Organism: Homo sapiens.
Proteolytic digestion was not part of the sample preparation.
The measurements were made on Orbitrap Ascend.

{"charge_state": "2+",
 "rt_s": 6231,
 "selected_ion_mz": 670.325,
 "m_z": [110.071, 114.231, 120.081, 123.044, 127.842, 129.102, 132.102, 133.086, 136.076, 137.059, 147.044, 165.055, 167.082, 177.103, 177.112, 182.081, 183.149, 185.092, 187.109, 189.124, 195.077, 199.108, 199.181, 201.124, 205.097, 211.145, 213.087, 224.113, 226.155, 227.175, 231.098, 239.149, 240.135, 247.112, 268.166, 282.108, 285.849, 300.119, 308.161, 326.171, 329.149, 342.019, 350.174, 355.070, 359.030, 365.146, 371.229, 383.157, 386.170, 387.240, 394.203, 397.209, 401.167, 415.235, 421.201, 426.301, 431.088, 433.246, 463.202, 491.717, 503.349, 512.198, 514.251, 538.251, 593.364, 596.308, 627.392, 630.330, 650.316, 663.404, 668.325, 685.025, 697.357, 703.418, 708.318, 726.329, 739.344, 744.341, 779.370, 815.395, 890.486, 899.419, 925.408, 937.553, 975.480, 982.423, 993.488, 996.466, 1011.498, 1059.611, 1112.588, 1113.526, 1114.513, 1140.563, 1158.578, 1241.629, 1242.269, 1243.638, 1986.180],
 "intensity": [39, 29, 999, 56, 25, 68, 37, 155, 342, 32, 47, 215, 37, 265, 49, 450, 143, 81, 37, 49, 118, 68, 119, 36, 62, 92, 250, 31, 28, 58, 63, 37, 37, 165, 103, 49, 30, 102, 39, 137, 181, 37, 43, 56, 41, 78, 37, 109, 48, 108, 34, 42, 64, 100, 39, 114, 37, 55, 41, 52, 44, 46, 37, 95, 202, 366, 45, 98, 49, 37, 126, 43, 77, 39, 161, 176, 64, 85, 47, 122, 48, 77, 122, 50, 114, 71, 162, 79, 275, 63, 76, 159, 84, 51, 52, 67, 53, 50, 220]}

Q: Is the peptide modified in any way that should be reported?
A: Modifications to report: none.

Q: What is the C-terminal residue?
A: Tyrosine, symbol Y.

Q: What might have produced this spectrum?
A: ETLPDSTPLGFY, 0.99

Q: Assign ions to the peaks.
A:
  182.081 y1
  329.149 y2
  386.170 y3
  596.308 y5
  697.357 y6
  899.419 y8
  996.466 y9
  231.098 b2
  744.341 b7
  1011.498 b10
  1158.578 b11
  213.087 b2-H2O
  326.171 b3-H2O
  538.251 b5-H2O
  726.329 b7-H2O
  993.488 b10-H2O
  1140.563 b11-H2O
  268.166 int(PLG)
  282.108 int(PDS-H2O)
  300.119 int(PDS)
  401.167 int(PDST)
  415.235 int(PLGF)
  120.081 immonium F
  136.076 immonium Y

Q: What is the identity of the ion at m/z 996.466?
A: m/z: 996.466 | Ion: y9 | Description: the last 9 residues (PDSTPLGFY), charge 1+

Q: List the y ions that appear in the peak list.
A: y1, y2, y3, y5, y6, y8 and y9.